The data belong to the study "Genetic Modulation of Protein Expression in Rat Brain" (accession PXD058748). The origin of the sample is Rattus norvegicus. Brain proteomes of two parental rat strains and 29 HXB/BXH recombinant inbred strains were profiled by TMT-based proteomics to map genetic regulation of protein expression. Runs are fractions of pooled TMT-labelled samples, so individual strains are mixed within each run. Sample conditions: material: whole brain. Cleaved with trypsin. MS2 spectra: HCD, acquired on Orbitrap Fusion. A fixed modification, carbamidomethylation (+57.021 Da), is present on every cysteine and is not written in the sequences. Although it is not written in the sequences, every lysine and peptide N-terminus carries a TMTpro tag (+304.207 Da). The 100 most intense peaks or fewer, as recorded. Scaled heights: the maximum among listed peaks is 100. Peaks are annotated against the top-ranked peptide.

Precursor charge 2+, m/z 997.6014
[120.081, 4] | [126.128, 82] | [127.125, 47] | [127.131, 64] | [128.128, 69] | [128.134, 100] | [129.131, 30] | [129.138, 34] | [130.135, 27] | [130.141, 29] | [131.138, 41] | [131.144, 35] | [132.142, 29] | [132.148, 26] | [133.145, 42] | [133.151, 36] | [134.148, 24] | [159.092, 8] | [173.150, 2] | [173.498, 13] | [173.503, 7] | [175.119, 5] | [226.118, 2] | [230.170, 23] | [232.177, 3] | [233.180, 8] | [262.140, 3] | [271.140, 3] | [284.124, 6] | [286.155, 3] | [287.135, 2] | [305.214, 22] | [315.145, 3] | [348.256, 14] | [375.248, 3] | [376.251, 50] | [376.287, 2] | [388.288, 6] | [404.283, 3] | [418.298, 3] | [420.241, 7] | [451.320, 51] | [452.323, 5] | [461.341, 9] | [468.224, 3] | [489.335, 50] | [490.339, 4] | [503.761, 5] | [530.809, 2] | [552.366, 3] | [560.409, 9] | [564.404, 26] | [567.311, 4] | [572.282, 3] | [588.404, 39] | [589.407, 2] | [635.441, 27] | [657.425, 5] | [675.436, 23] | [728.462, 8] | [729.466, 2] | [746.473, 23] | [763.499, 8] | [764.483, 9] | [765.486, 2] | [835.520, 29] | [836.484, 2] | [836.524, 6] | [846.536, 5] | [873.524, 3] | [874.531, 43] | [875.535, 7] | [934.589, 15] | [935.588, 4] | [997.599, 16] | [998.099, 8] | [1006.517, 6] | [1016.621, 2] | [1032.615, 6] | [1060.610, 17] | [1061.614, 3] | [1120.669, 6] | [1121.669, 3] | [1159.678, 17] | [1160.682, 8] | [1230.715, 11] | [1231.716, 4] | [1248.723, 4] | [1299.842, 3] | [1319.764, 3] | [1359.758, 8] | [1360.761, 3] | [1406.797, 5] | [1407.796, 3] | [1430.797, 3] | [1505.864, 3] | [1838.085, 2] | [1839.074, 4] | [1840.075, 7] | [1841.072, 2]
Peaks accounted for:
451.320: y1 +K
564.404: y2 +L
635.441: y3 +A
764.483: y4 +E
835.520: y5 +A
934.589: y6 +V
1120.669: y7 +W
1248.723: y8 +Q
1319.764: y9 +A
1406.797: y10 +S
1505.864: y11 +V
376.251: b1 +A
489.335: b2 +L
588.404: b3 +V
675.436: b4 +S
746.473: b5 +A
874.531: b6 +Q
1060.610: b7 +W
1159.678: b8 +V
1230.715: b9 +A
1359.758: b10 +E
1430.797: b11 +A
657.425: b4-H2O
728.462: b5-H2O
348.256: a1
461.341: a2
560.409: a3
846.536: a6
1032.615: a7
997.599: prec(2+)
286.155: internal WV
287.135: internal SAQ
315.145: internal QW
159.092: immonium W
305.214: tag ion
126.128: reporter
127.125: reporter
127.131: reporter
128.128: reporter
128.134: reporter
129.131: reporter
129.138: reporter
130.135: reporter
130.141: reporter
131.138: reporter
131.144: reporter
132.142: reporter
132.148: reporter
133.145: reporter
133.151: reporter
134.148: reporter
452.323: y1 isotope
490.339: b2 isotope
589.407: b3 isotope
729.466: b5-H2O isotope
765.486: y4 isotope
836.524: y5 isotope
875.535: b6 isotope
935.588: y6 isotope
998.099: prec(2+) isotope
1061.614: b7 isotope
1121.669: y7 isotope
1160.682: b8 isotope
1231.716: b9 isotope
1360.761: b10 isotope
1407.796: y10 isotope
Ranked matches:
* ALVSAQWVAEALK (0.99)
Modifications: only the fixed ones
Share of listed intensity explained: 89%
Cleavages seen: 12 of 12
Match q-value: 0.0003
Source protein: 3-mercaptopyruvate sulfurtransferase (Mpst, P97532)
Position in protein: 9-21
Neutral mass: 1993.188 Da
Order taken from the database: none